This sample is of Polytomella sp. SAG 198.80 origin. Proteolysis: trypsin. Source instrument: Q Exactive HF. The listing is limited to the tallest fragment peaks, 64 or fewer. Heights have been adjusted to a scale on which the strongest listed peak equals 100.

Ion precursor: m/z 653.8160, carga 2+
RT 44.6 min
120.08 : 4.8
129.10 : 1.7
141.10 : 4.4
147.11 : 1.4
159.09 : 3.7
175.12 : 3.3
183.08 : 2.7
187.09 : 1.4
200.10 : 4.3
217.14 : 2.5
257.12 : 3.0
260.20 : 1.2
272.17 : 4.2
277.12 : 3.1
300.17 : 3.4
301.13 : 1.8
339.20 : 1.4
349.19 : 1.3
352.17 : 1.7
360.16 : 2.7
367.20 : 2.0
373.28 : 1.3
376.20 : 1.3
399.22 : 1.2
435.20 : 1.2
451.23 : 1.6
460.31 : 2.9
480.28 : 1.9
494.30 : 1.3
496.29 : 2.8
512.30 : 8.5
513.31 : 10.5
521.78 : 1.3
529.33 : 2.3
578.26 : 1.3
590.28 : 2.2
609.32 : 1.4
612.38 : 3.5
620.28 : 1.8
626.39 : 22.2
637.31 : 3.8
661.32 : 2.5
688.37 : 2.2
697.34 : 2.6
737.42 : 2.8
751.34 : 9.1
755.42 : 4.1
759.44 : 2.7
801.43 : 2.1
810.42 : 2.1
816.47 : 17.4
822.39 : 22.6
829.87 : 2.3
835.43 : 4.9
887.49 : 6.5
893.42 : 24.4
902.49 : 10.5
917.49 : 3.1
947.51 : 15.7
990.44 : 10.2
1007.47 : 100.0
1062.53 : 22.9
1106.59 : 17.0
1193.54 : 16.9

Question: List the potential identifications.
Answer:
* IWNAANWFER	99%

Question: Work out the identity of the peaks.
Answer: 120.08 = imm. F; 159.09 = imm. W; 175.12 = y1; 257.12 = internal-NAA; 272.17 = a2; 277.12 = internal-FE; 300.17 = b2; 301.13 = internal-WN; 451.23 = y3; 620.28 = y4-NH3; 637.31 = y4; 751.34 = y5; 822.39 = y6; 893.42 = y7; 990.44 = y8-NH3; 1007.47 = y8; 1193.54 = y9

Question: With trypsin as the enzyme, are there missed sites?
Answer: None present.

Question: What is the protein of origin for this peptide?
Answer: NADH:ubiquinone oxidoreductase 30kDa subunit domain-containing protein (PPAR00522_LOCUS17998, A0A7S0VFV2, Polytomella parva), residues 161 to 170.

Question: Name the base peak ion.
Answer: It is y8 at m/z 1007.47: the last 8 residues (NAANWFER), charge 1+.